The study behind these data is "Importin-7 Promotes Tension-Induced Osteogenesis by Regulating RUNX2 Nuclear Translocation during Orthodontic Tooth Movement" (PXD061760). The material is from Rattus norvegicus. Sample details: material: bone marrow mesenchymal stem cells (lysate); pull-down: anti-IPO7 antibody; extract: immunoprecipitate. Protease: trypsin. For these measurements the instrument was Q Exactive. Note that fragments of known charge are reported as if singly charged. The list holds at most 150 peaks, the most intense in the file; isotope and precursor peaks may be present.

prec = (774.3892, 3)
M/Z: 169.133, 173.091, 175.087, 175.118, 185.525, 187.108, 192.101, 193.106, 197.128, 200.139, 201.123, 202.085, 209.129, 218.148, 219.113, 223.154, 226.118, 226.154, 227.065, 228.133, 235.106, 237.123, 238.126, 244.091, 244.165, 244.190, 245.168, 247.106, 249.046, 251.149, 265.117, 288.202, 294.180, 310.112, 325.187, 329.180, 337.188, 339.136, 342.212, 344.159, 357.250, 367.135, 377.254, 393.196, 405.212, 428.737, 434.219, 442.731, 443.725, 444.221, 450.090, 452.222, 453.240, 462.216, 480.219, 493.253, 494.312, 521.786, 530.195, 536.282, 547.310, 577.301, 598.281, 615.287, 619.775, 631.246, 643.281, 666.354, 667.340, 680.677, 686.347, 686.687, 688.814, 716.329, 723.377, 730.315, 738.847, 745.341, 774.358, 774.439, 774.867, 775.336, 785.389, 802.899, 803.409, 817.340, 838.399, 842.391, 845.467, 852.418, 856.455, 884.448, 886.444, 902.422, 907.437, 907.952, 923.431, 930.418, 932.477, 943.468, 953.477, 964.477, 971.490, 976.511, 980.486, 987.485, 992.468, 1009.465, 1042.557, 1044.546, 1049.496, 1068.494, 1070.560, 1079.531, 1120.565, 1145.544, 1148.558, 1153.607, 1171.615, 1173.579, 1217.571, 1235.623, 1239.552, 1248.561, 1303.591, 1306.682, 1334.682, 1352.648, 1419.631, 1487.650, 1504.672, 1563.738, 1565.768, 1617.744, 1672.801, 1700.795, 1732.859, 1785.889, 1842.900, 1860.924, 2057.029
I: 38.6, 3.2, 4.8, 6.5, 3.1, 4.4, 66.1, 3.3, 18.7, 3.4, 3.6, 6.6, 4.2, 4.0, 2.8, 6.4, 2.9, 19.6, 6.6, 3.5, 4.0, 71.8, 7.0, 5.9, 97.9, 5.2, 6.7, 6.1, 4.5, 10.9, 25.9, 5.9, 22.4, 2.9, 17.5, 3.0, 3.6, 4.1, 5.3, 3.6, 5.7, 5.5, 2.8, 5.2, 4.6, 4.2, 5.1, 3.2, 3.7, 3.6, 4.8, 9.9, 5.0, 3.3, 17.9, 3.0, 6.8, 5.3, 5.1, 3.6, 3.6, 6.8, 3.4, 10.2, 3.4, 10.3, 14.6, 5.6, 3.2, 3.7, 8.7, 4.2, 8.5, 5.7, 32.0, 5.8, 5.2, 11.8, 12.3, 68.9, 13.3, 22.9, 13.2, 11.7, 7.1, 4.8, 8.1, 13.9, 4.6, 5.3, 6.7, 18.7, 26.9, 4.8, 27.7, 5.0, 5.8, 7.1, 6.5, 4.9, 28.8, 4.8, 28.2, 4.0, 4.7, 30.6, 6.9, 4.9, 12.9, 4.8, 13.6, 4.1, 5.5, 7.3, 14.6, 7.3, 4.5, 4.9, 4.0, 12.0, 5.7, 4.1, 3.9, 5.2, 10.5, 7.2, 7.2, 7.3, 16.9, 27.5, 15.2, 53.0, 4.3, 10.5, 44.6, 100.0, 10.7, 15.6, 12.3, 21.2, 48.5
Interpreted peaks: none
ID: unidentified